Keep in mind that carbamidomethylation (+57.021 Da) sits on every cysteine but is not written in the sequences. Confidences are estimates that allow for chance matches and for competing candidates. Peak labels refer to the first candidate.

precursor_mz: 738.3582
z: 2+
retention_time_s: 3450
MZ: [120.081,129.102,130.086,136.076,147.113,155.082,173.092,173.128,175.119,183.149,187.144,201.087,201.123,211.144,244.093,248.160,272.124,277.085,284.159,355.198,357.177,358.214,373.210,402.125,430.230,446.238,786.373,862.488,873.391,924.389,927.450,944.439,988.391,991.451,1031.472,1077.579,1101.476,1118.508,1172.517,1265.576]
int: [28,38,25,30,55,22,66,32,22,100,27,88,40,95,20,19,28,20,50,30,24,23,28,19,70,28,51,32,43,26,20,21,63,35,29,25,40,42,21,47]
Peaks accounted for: y(1) 175.119, y(4) 446.238, y(7) 786.373, y(9) 944.439, y(10) 1031.472, y(11) 1118.508, y(12) 1265.576, b(2) 211.144, b(3) 358.214, y(11)-17 1101.476, a(2) 183.149, internal SSP 272.124, imm F 120.081
Assignment: PLFSSASPQDSSPR - 90%
Mods: none
Calculated monoisotopic mass: 1474.7052 Da
Share of listed intensity explained: 36%
Order taken from the database: P1-L2, A6-S7, P8-D10, S11-P13

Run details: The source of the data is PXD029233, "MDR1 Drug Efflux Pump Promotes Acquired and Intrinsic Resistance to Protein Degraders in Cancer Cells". The analysed material came from Homo sapiens. The digest was prepared with trypsin. The spectra were recorded with HCD fragmentation.